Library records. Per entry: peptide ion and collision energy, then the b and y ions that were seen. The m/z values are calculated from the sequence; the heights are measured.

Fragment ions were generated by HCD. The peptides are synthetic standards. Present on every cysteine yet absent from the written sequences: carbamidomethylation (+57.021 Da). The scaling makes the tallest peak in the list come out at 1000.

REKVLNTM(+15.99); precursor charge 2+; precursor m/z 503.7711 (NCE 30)
740.441/1000 (b6)
267.101/880 (y2)
166.053/730 (y1)
626.398/570 (b5)
513.314/320 (b4)
841.489/280 (b7)
421.248/250 (b7++)
381.144/190 (y3)
494.228/180 (y4)
414.246/140 (b3)
370.724/110 (b6++)
313.703/50 (b5++)
593.296/50 (y5)

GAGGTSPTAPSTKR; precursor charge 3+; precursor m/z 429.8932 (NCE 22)
580.307/1000 (y12++)
129.066/180 (b2)
472.762/150 (y9++)
551.796/120 (y11++)
588.346/100 (y5)
523.285/70 (y10++)
857.484/60 (y8)
294.677/40 (y5++)
186.087/30 (b3)
659.383/20 (y6)
243.109/10 (b4)
330.195/10 (y6++)
760.431/10 (y7)

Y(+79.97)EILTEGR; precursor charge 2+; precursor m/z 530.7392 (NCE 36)
575.315/1000 (y5)
373.080/890 (b2)
462.231/800 (y4)
688.399/690 (y6)
232.140/400 (y2)
361.183/190 (y3)
175.119/110 (y1)
486.164/80 (b3)
817.441/80 (y7)
288.161/60 (y5++)

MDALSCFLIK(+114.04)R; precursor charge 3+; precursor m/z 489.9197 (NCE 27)
530.341/1000 (y3)
643.425/650 (y4)
417.257/480 (y2)
790.493/360 (y5)
247.075/270 (b2)
1037.556/270 (y7)
519.282/200 (y7++)
668.856/170 (y10++)
318.112/160 (b3)
950.524/150 (y6)
575.824/130 (y8++)
611.342/130 (y9++)
175.119/120 (y1)
678.259/120 (b6)
825.327/110 (b7)
475.766/80 (y6++)
431.196/70 (b4)
265.674/60 (y3++)
322.216/60 (y4++)
395.750/50 (y5++)
518.228/40 (b5)
938.411/20 (b8)
1150.640/20 (y8)

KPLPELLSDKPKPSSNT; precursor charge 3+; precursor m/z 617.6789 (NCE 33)
756.899/1000 (y14++)
678.419/830 (b6)
730.373/788 (y7)
226.155/724 (b2)
505.225/702 (y5)
339.239/681 (b3)
120.066/617 (y1)
565.334/511 (b5)
861.967/383 (y16++)
791.503/277 (b7)
993.562/255 (b9)
858.468/234 (y8)
1060.527/213 (y10)
813.441/170 (y15++)
866.486/170 (b16++)
234.108/128 (y2)
429.738/106 (y8++)
673.906/106 (b12++)
809.464/106 (b15++)
365.690/85 (y7++)
643.851/85 (y12++)
878.535/85 (b8)
1121.656/85 (b10)
1173.611/85 (y11)
339.713/64 (b6++)
530.767/64 (y10++)
973.495/64 (y9)
321.140/43 (y3)
436.292/43 (b4)
497.284/43 (b9++)
561.332/43 (b10++)
587.309/43 (y11++)
708.372/43 (y13++)
765.948/43 (b14++)
396.255/21 (b7++)
439.771/21 (b8++)

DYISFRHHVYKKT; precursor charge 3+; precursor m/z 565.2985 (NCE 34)
279.098/1000 (b2)
651.857/839 (y10++)
248.160/691 (y2)
708.399/691 (y11++)
120.066/679 (y1)
539.319/247 (y4)
919.442/247 (b7)
376.255/198 (y3)
388.227/185 (y6++)
782.383/173 (b6)
578.288/161 (b9++)
608.341/123 (y9++)
723.867/123 (b11++)
638.387/111 (y5)
392.182/74 (b3)
787.915/74 (b12++)
534.807/62 (y8++)
775.446/62 (y6)
659.820/49 (b10++)
460.225/37 (b7++)
1155.569/37 (b9)
456.756/25 (y7++)
479.214/25 (b4)

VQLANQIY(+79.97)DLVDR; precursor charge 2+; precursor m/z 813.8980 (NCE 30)
228.134/1000 (b2)
1286.578/670 (y10)
1215.541/610 (y9)
860.355/590 (y6)
973.439/470 (y7)
1399.662/420 (y11)
341.218/360 (b3)
175.119/260 (y1)
502.298/200 (y4)
290.146/140 (y2)
617.325/140 (y5)
389.214/120 (y3)
412.255/80 (b4)
700.334/80 (y11++)
526.298/70 (b5)
608.274/70 (y9++)
654.357/40 (b6)
1101.498/30 (y8)
551.252/20 (y8++)
643.792/20 (y10++)

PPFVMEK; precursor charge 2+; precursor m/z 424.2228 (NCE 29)
750.385/1000 (y6)
375.696/680 (y6++)
653.333/330 (y5)
147.113/260 (y1)
407.196/260 (y3)
506.264/240 (y4)
441.250/210 (b4)
572.290/170 (b5)
701.333/150 (b6)
276.155/110 (y2)
342.181/80 (b3)
195.113/60 (b2)

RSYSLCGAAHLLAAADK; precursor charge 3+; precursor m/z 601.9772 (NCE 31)
552.256/1000 (b10++)
608.798/689 (b11++)
966.446/586 (b9)
588.335/483 (y6)
700.859/483 (b13++)
147.113/414 (y1)
419.743/379 (y8++)
665.340/379 (b12++)
701.419/379 (y7)
262.140/310 (y2)
607.320/241 (b5)
736.377/241 (b14++)
475.251/207 (y5)
824.372/207 (b7)
829.409/207 (b16++)
838.478/207 (y8)
895.409/207 (b8)
333.177/172 (y3)
404.214/138 (y4)
494.236/138 (b4)
909.515/103 (y9)
412.690/69 (b7++)
448.208/69 (b8++)
519.291/69 (y11++)
599.306/69 (y12++)
771.896/69 (b15++)
1037.574/69 (y11)
767.350/34 (b6)

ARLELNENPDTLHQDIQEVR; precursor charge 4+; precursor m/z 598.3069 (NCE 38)
470.272/1000 (b4)
697.399/810 (b6)
887.458/810 (y7)
1024.517/700 (y8)
583.356/620 (b5)
725.868/570 (y12++)
759.400/550 (y6)
512.762/520 (y8++)
644.373/520 (y5)
826.442/510 (b7)
175.119/440 (y1)
531.289/380 (y4)
274.187/320 (y2)
677.341/260 (y11++)
403.230/250 (y3)
940.485/190 (b8)
619.828/180 (y10++)
1137.601/130 (y9)
228.146/110 (b2)
341.230/70 (b3)
1238.649/70 (y10)
484.248/50 (y12+++)
569.304/40 (y9++)